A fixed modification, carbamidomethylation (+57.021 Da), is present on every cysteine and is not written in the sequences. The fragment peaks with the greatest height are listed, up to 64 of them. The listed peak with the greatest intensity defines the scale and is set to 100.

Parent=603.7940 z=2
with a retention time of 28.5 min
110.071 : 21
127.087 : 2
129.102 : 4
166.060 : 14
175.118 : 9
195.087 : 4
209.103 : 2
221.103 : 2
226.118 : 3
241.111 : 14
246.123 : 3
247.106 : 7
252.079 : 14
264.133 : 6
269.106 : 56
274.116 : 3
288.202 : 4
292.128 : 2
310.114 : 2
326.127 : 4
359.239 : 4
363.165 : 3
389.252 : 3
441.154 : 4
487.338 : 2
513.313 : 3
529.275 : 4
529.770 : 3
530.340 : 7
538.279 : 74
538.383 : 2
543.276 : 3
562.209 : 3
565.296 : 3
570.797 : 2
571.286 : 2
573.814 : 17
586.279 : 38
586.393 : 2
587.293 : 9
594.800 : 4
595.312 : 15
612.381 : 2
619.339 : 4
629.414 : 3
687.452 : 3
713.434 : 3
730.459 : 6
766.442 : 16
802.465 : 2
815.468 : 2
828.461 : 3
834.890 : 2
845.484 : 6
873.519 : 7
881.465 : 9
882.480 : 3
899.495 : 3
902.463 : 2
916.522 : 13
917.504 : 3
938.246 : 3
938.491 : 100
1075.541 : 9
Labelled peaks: 175.12 (y1 +R) | 288.20 (y2 +L) | 389.25 (y3 +T) | 766.44 (y6 +YTL) | 881.47 (y7 +D) | 938.49 (y8 +G) | 1075.54 (y9 +H) | 538.28 (y9^2) | 269.11 (b2 +MH) | 326.13 (b3 +G) | 441.15 (b4 +D) | 529.28 (y9-H2O^2) | 529.77 (y9-NH3^2) | 241.11 (a2) | 195.09 (int(HG)) | 310.11 (int(HGD)) | 110.07 (immonium H)
What it could be: {"MHGDYTLTLR": "probable"}
PTMs: none
Monoisotopic mass: 1205.5863 Da
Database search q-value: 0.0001

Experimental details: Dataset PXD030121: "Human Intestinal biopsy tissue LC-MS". This sample is of Homo sapiens origin. Biopsy ground in liquid nitrogen, TCA/acetone precipitation, urea solubilisation, reduction/alkylation, trypsin digestion; EASY-nLC 1200 nanoflow LC, Orbitrap Exploris 480, label-free. Recorded for this sample: material: colon biopsy tissue; clinical group: severe ulcerative colitis; treatment: none (no infliximab history). The digest was prepared with trypsin. Measured on Orbitrap Exploris 480 (HCD).